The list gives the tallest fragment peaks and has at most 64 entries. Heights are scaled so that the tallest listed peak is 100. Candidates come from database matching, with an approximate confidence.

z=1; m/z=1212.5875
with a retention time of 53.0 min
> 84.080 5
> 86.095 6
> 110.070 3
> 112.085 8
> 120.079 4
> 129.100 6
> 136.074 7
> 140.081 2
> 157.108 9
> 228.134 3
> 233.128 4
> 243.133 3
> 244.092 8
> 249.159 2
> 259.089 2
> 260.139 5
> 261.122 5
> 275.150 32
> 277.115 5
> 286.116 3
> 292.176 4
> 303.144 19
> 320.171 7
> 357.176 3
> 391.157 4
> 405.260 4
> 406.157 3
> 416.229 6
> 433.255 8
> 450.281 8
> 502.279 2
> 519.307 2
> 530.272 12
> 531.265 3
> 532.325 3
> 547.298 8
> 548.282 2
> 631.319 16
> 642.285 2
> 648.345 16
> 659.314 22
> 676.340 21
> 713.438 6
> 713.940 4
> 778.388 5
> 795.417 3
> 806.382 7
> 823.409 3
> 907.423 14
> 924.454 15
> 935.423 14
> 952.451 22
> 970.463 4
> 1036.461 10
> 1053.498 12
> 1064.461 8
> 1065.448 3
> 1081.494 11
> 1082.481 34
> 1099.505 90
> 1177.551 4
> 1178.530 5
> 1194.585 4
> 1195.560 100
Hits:
1. RYLNEFEEL (99%)
Mods: none
Monoisotopic mass: 1211.5823 Da
Precursor error: -1.7 ppm
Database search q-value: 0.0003
Residues whose order the peaks leave open: R1-Y2
Peak annotations:
  86.095 immonium L/I
  112.085 immonium R-17
  120.079 immonium F
  136.074 immonium Y
  228.134 internal LN
  243.133 y2-18
  244.092 internal NE
  292.176 a2
  320.171 b2
  357.176 internal LNE
  405.260 a3
  433.255 b3
  519.307 a4
  530.272 b4-17
  547.298 b4
  648.345 a5
  659.314 b5-17
  676.340 b5
  795.417 a6
  806.382 b6-17
  823.409 b6
  924.454 a7
  935.423 b7-17
  952.451 b7
  1053.498 a8
  1064.461 b8-17
  1081.494 b8
  1194.585 parent-18
  1195.560 parent-17

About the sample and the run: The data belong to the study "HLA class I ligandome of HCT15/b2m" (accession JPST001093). Organism of origin: Homo sapiens. The peptides were not produced by a protease digestion step. MS instrument: Q Exactive.